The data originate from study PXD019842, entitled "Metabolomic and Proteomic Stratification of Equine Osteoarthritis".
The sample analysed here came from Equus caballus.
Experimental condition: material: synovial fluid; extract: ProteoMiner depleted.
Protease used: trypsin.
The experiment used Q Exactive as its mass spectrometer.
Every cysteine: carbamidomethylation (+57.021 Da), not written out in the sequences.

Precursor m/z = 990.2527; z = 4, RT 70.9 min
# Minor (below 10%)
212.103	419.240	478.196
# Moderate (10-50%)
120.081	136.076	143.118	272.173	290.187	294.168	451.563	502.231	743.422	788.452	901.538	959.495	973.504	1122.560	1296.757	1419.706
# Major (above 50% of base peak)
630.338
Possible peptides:
* HRPQVAVICGSGLGGLTNQLTQAQSFDYSEIPNFPR	highly likely, 90%
Monoisotopic mass: 3956.9592 Da
Precursor error: +5.7 ppm
Share of listed intensity explained: 75%
Cleavages seen: 10 of 35
Order taken from the database: H1-R2, P3-V7, C9-Q19, L20-D27, S29-E30, P32-N33, P35-R36
Fragment assignments: {"120.081": "imm(F)", "136.076": "imm(Y)", "212.103": "internal-PN", "272.173": "y2", "294.168": "b2", "419.240": "y3", "478.196": "internal-QSFD", "630.338": "y5", "743.422": "y6", "788.452": "b7", "901.538": "b8", "959.495": "y8", "973.504": "b19²⁺", "1122.560": "y9"}